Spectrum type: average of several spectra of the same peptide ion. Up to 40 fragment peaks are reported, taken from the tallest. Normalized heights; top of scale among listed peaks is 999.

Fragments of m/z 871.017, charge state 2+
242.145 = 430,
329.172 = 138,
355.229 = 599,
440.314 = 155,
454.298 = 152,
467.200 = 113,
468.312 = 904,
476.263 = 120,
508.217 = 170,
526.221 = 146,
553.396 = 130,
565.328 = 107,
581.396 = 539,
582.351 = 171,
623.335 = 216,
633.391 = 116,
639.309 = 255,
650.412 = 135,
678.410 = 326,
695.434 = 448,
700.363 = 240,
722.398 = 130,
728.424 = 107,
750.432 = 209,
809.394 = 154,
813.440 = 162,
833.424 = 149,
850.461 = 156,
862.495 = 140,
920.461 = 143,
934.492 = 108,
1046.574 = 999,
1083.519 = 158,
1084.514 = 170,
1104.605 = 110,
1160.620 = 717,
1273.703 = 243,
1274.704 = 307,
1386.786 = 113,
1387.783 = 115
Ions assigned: [(1046.574, "y9"), (468.312, "b4"), (1160.620, "y10"), (355.229, "b3"), (581.396, "b5"), (695.434, "b6"), (242.145, "b2"), (678.410, "b6-NH3"), (1274.704, "y11 isotope"), (1273.703, "y11"), (700.363, "internal-PVQVFE"), (623.335, "y5"), (750.432, "y13 2+"), (850.461, "y7"), (440.314, "a4"), (454.298, "internal-ILLN"), (833.424, "y7-NH3"), (862.495, "parent-NH3 2+"), (553.396, "a5"), (722.398, "y6"), (476.263, "y4"), (1387.783, "y12 isotope"), (1386.786, "y12")]
Candidate: LQILLNPVQVFELSK
Chance of being right: 0.99
Chemical formula: C82H137N19O22; Calculated monoisotopic mass: 1740.0186 Da; Backbone bonds with an ion: 9 of 14

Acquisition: Source species: Zea mays. These are CID spectra.